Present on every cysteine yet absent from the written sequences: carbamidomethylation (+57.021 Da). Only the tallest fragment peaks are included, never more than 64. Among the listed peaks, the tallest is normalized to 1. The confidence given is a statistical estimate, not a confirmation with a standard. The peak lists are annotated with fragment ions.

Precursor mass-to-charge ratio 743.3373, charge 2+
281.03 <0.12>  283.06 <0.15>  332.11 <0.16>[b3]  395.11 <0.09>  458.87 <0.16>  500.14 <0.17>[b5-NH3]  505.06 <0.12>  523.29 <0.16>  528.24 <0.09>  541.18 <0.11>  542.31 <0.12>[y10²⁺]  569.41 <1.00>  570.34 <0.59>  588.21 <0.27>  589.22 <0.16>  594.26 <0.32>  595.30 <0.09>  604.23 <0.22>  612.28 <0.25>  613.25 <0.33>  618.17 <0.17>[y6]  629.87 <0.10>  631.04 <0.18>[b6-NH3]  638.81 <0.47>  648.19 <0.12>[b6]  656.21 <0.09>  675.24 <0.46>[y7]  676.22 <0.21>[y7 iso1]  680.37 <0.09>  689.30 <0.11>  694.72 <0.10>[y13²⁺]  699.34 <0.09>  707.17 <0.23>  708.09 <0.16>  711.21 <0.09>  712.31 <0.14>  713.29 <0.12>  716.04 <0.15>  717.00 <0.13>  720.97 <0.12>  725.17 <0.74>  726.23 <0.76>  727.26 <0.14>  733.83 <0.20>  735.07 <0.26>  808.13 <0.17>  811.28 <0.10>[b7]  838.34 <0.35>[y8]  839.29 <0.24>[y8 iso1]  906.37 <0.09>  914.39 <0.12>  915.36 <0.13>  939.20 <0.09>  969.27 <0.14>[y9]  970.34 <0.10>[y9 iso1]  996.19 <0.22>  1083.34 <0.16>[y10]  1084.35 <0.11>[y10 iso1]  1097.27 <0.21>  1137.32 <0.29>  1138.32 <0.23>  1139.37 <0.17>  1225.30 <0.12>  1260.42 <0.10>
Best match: PAYANMYGPTTGDK
Est. probability: 99%
Modified residues: none | Molecular formula: C65H96N16O22S | Precursor mass error: -0.4 ppm | Bonds covered: 7 of 13 | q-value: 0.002 | Order not shown by the fragments: A2-Y3, P9-K14

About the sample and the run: Digestion enzyme: trypsin. Dissociation method: CID. Expect fragment mass errors of up to 0.5 m/z.